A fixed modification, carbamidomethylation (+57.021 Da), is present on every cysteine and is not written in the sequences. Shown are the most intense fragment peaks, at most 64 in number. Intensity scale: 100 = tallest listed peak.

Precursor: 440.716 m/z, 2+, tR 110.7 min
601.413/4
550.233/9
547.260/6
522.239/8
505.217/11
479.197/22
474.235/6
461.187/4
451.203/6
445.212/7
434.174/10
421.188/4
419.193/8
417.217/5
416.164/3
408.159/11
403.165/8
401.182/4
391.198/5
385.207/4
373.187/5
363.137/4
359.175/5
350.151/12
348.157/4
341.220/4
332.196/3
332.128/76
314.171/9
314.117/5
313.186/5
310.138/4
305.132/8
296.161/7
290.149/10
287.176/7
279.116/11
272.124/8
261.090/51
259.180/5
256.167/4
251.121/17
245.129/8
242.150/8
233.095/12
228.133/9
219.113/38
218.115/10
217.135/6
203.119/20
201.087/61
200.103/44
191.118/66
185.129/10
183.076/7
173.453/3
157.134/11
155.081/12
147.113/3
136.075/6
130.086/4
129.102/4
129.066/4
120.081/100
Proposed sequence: AFMEALQA
Probability correct: 95%
Mods: none
Monoisotopic mass: 879.4160 Da
Explained intensity: 58%
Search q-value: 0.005
Order taken from the database: A1-F2, Q7-A8
Ions assigned:
601.413/4 none
550.233/9 b5
547.260/6 none
522.239/8 a5
505.217/11 none
479.197/22 b4
474.235/6 none
461.187/4 b4-18
451.203/6 a4
445.212/7 int. MEAL
434.174/10 none
421.188/4 none
419.193/8 none
417.217/5 none
416.164/3 none
408.159/11 int. FME
403.165/8 none
401.182/4 none
391.198/5 none
385.207/4 y4-17
373.187/5 none
363.137/4 none
359.175/5 none
350.151/12 b3
348.157/4 none
341.220/4 none
332.196/3 none
332.128/76 int. MEA
314.171/9 y3-17
314.117/5 int. MEA-18
313.186/5 y3-18
310.138/4 none
305.132/8 none
296.161/7 none
290.149/10 none
287.176/7 none
279.116/11 none
272.124/8 none
261.090/51 none
259.180/5 none
256.167/4 none
251.121/17 none
245.129/8 none
242.150/8 none
233.095/12 none
228.133/9 none
219.113/38 b2
218.115/10 y2
217.135/6 none
203.119/20 none
201.087/61 y2-17
200.103/44 y2-18
191.118/66 a2
185.129/10 none
183.076/7 none
173.453/3 none
157.134/11 none
155.081/12 none
147.113/3 none
136.075/6 none
130.086/4 none
129.102/4 none
129.066/4 none
120.081/100 imm F

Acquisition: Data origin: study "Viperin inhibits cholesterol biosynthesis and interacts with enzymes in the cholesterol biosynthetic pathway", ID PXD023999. The biological material was derived from Homo sapiens. Proteins were digested with trypsin. For these measurements the instrument was Orbitrap Fusion and fragmentation was done by HCD.